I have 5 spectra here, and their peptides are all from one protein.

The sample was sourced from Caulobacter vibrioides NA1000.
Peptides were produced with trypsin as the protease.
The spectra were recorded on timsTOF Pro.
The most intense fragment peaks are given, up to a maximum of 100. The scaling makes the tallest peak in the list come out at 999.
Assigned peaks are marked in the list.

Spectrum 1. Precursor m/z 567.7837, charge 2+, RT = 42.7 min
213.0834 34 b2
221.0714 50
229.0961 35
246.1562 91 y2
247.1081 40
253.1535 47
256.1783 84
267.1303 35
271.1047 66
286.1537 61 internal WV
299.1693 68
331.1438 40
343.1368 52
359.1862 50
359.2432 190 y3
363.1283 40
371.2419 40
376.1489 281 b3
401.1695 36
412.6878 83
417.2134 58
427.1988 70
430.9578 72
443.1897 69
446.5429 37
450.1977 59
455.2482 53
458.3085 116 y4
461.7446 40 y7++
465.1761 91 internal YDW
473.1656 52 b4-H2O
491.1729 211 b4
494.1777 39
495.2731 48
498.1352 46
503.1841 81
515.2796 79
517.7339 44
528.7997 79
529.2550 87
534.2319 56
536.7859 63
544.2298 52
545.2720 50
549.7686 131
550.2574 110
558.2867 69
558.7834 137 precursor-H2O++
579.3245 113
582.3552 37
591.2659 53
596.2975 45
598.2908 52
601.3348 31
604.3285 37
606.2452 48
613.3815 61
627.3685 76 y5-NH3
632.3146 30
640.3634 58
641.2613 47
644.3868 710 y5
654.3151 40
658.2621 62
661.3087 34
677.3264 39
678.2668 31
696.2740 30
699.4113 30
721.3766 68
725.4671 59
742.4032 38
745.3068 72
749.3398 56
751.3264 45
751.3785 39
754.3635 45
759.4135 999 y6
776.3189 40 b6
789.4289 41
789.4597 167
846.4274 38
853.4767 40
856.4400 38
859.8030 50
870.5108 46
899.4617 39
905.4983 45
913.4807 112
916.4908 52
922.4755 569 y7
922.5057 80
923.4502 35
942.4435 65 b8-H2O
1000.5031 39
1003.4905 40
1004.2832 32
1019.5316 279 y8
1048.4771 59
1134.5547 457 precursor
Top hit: DPYDWVLAR [confident]

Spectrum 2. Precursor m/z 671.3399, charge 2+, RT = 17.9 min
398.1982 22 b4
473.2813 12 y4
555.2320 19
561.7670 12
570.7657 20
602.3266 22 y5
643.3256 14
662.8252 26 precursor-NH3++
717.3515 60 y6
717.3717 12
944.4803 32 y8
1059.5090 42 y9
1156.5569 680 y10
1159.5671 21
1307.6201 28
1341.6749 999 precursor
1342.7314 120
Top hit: GKPDNLDEIGQR [confident]

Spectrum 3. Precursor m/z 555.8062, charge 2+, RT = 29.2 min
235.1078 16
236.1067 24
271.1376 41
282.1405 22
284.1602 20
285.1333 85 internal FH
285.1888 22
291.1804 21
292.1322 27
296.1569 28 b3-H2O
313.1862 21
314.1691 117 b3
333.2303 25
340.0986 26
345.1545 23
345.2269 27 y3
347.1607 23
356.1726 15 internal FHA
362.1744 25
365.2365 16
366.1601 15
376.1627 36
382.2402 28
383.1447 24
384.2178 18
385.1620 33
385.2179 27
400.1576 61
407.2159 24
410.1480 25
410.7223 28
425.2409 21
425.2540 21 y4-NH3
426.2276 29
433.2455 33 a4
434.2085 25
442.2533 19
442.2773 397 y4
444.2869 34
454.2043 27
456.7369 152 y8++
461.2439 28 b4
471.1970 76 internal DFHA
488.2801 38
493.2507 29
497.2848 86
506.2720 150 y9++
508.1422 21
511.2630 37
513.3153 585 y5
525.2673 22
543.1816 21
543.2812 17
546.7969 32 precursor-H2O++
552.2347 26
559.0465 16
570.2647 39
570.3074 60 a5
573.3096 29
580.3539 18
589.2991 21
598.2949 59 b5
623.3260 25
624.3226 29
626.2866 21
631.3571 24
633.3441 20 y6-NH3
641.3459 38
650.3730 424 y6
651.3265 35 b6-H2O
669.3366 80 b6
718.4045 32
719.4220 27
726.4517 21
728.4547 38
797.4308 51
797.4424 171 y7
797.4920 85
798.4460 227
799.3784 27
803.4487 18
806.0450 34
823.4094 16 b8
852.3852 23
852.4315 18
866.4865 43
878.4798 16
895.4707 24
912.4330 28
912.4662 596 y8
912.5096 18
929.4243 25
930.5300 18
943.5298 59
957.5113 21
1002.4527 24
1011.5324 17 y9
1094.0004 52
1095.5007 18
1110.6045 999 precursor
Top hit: VVDFHAPGLR [confident]

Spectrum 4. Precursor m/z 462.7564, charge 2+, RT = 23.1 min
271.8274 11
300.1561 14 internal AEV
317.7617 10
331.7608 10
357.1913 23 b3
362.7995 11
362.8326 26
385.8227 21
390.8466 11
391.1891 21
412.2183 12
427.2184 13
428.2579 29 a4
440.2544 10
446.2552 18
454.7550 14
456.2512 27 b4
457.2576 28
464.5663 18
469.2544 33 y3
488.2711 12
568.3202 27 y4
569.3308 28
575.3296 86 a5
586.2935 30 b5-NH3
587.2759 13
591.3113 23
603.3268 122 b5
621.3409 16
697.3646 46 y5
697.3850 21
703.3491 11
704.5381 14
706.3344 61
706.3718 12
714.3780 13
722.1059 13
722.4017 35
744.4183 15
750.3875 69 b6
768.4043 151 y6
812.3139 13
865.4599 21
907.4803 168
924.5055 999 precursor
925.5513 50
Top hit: RAEVFFR [confident]

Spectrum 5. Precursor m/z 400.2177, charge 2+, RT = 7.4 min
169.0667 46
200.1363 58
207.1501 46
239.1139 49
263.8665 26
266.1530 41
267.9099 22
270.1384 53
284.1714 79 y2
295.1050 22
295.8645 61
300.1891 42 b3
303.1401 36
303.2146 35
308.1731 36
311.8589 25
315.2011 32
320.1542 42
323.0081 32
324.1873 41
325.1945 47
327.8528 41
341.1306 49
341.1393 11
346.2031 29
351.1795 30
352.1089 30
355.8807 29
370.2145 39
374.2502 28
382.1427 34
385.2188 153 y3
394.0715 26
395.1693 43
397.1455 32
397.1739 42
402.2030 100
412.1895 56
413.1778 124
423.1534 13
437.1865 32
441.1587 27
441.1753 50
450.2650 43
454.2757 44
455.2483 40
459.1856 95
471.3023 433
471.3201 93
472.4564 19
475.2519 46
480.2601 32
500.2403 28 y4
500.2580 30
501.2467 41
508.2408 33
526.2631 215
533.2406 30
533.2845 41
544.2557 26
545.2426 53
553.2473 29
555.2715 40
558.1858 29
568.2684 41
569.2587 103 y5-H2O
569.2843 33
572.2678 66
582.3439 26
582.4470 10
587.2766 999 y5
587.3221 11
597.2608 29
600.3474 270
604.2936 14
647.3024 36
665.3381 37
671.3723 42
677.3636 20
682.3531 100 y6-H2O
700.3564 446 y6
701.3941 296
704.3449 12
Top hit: VLSDTHK [confident]
Looks chimeric with: VTEPAKR [z=2] - 303.2146 y2, 374.2502 y3, 471.3023 y4, 600.3474 y5, 701.3941 y6

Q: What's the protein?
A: Sulfotransferase family protein (CCNA_01156, A0A0H3C5R1).

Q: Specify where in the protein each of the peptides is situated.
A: GKPDNLDEIGQR (7-18), DPYDWVLAR (105-113), RAEVFFR (189-195), VLSDTHK (238-244), VVDFHAPGLR (246-255).

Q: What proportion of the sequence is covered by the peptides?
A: Sequence coverage is 17% (45 of 261 residues).